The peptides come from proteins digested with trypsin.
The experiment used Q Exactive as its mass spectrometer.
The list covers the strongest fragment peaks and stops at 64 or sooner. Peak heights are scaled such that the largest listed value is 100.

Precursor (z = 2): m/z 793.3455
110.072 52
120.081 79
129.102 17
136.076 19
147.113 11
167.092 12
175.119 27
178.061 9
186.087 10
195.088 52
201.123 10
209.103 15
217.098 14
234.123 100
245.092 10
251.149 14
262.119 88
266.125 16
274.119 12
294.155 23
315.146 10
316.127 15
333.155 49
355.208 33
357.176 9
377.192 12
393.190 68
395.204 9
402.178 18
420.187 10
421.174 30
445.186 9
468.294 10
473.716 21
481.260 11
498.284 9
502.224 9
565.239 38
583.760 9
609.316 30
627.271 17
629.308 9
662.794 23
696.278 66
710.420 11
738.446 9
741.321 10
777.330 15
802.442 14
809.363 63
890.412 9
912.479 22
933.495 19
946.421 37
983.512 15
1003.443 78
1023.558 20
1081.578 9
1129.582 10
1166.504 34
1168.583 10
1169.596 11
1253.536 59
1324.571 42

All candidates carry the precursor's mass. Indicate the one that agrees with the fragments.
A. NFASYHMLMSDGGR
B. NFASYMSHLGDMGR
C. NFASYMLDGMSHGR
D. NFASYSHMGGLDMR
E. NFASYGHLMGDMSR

E
b and y ion matches: 12 for A, 13 for B, 12 for C, 12 for D and 19 for E.

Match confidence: very strong
Peak assignments: a2 at 234.123, b2 at 262.119, F immonium at 120.081, y9 at 1003.443, y3 at 393.190, y6 at 696.278, y7 at 809.363, y11 at 1253.536, internal GH at 195.088, H immonium at 110.072, b3 at 333.155, y5 at 565.239, y8 at 946.421, y10 at 1166.504, y1 at 175.119, y12^2 at 662.794, y8^2 at 473.716, Y immonium at 136.076, b4-H2O at 402.178, y11^2 at 627.271, b3-NH3 at 316.127, b7 at 777.330, internal HL at 251.149, internal GH-CO at 167.092, b2-NH3 at 245.092, b4 at 420.187, b3-H2O at 315.146, y9^2 at 502.224, y10^2 at 583.760, b8 at 890.412
Probable co-eluting peptide: VMIHQPLGGFQGQASDIEIHAK (3+, m/z 792.74): y1 at 147.113, y3 at 355.208, y4 at 468.294, b4 at 481.260, b5 at 609.316, y6 at 710.420, y8 at 912.479, b9 at 933.495, y9 at 983.512